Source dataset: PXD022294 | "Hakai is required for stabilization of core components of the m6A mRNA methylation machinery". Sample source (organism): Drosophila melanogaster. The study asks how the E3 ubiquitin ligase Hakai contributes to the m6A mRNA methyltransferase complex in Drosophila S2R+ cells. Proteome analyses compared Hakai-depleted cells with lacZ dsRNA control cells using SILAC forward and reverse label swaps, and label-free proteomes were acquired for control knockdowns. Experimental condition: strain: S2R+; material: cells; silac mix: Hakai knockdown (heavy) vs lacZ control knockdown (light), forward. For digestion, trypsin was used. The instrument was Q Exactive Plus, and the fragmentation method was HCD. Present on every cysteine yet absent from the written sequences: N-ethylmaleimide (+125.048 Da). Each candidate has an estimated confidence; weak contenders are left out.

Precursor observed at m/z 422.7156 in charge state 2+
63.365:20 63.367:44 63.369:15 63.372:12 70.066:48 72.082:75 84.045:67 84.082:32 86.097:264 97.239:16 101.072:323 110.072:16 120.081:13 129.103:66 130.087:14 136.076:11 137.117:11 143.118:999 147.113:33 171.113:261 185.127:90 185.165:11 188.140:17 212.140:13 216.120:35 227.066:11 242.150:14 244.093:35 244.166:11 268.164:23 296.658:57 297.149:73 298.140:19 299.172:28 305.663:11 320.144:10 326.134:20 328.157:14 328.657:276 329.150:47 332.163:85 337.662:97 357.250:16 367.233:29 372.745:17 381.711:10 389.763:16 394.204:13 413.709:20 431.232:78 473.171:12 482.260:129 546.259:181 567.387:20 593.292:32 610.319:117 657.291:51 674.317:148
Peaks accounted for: [(185.127, "y(1)"), (332.163, "y(2)"), (431.232, "y(3)"), (546.259, "y(4)"), (674.317, "y(5)"), (337.662, "y(5)++"), (394.204, "y(6)++"), (171.113, "b(2)"), (299.172, "b(3)"), (268.164, "y(2)-CH4SO"), (367.233, "y(3)-CH4SO"), (482.260, "y(4)-CH4SO"), (610.319, "y(5)-CH4SO"), (657.291, "y(5)-NH3"), (305.663, "y(5)-CH4SO++"), (328.657, "y(5)-H2O++"), (329.150, "y(5)-NH3++"), (143.118, "a(2)"), (413.709, "precursor-H2O++"), (242.150, "LQ internal"), (244.093, "QD internal"), (72.082, "imm V"), (84.045, "imm Q-NH3"), (86.097, "imm L/I"), (101.072, "imm Q")]
Match: GLQDVM[Oxidation]R[Label:13C(6)15N(4)] (99%)
Chemical formula: C27[13C]6H59N7[15N]4O12S
Error: +2.2 ppm
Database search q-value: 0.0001
Source protein: Chaperonin containing TCP1 subunit 6 (CCT6, Q9VXQ5)
Residues: 29-35
Neutral mass: 843.417 Da
Residues the ladder does not order: none